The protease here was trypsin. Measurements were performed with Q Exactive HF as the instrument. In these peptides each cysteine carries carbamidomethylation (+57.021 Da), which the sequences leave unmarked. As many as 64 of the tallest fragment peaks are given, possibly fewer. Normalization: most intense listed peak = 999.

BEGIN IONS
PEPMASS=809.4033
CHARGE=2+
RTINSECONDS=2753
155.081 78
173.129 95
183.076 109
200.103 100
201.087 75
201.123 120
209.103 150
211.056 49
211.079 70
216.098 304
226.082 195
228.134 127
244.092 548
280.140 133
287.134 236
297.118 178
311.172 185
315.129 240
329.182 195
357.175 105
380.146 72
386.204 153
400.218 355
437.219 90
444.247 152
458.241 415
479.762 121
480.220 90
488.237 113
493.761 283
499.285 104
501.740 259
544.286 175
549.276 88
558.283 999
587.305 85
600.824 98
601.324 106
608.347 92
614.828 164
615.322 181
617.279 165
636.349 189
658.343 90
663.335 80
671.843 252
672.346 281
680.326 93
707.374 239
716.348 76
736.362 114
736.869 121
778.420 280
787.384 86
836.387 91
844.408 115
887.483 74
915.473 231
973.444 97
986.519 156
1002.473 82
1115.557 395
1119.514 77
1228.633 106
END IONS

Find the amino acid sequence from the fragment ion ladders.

The neutral mass calculated from the precursor m/z 809.4033 and charge 2+ is 1616.792 Da.

For the b series, read from the N-terminus and start from a proton (1.007):
b2 201.123: +200.116 = a mass that would fit L/I + S, or T + V
b3 329.182: +128.059 = Q
b4 400.218: +71.036 = A
b5 499.285: +99.067 = V
b6 636.349: +137.064 = H
b7 707.374: +71.025 = A
b8 778.420: +71.046 = A
b9 915.473: +137.053 = H
b10 986.519: +71.046 = A
b11 1115.557: +129.038 = E
b12 1228.633: +113.076 = L/I
What is left from the last b ion to MH+ less water: 371.16 = a gap, left open

From these steps alone: <200.116>QAVHAAHAEL<371.16>. L stands for leucine or isoleucine, which have the same mass.

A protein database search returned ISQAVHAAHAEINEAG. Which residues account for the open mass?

Gap 200.116 -> IS (200.116)
Gap 371.16 -> NEAG (371.144)
Its calculated mass is 1616.791 Da, and the precursor gives 1616.792.

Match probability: 99%
Annotated peaks: 1119.514 (y(11)); 201.123 (b(2)); 329.182 (b(3)); 400.218 (b(4)); 499.285 (b(5)); 636.349 (b(6)); 707.374 (b(7)); 778.420 (b(8)); 915.473 (b(9)); 458.241 (b(9)^2+); 986.519 (b(10)); 493.761 (b(10)^2+); 1115.557 (b(11)); 558.283 (b(11)^2+); 1228.633 (b(12)); 614.828 (b(12)^2+); 671.843 (b(13)^2+); 736.362 (b(14)^2+); 311.172 (b(3)-18); 549.276 (b(11)-18^2+); 663.335 (b(13)-17^2+); 173.129 (a(2)); 608.347 (a(6)); 887.483 (a(9)); 183.076 (internal-AE-18); 200.103 (internal-QA); 201.087 (internal-AE); 209.103 (internal-HA); 216.098 (internal-SQ); 226.082 (internal-NE-18); 228.134 (internal-IN); 244.092 (internal-NE); 280.140 (internal-HAA); 287.134 (internal-SQA); 297.118 (internal-NEA-18); 315.129 (internal-NEA); 357.175 (internal-EIN); 386.204 (internal-SQAV); 672.346 (b(13)^2+ iso1); 736.869 (b(14)^2+ iso1)